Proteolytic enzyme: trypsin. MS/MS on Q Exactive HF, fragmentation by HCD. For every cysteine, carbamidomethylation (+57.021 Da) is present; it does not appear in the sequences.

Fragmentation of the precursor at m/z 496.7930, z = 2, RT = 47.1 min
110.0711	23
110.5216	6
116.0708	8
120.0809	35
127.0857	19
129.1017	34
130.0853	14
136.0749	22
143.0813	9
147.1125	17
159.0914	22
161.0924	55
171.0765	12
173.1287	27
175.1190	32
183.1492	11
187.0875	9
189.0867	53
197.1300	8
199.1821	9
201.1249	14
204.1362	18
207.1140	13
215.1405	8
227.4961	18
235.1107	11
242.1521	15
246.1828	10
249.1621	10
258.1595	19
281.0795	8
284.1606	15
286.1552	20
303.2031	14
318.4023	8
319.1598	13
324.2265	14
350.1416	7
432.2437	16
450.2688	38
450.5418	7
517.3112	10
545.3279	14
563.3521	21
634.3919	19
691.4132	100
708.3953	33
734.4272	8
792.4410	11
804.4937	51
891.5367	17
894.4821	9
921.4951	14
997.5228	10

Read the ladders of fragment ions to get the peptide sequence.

The precursor ion at m/z 496.7930 carries charge 2+, so its neutral mass is 991.571 Da.

Take water plus a proton (19.018) as the start and read the y series from the C-terminus:
y1 147.1125: +128.0947 = K
y2 246.1828: +99.0703 = V
y3 303.2031: +57.0203 = G
y4 450.2688: +147.0657 = F
y5 563.3521: +113.0833 = L/I
y6 634.3919: +71.0398 = A
y7 691.4132: +57.0213 = G
y8 804.4937: +113.0805 = L/I
y9 891.5367: +87.0430 = S
From: last y ion; to: whole peptide (MH+); difference: 101.04 = T

We match the spectrum to TSLGAIFGVK, calculated mass 991.570 Da. The mass differences alone cannot distinguish L from I.

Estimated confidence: near certain, 99%
Marked peaks: y1 +K (147.11) | y2 +V (246.18) | y3 +G (303.20) | y4 +F (450.27) | y5 +I (563.35) | y6 +A (634.39) | y7 +G (691.41) | y8 +L (804.49) | y9 +S (891.54) | b2 +TS (189.09) | y1-H2O (129.10) | y1-NH3 (130.09) | b2-H2O (171.08) | b3-H2O (284.16) | a2 (161.09) | int. SL-CO (173.13) | int. SL (201.12) | imm F (120.08)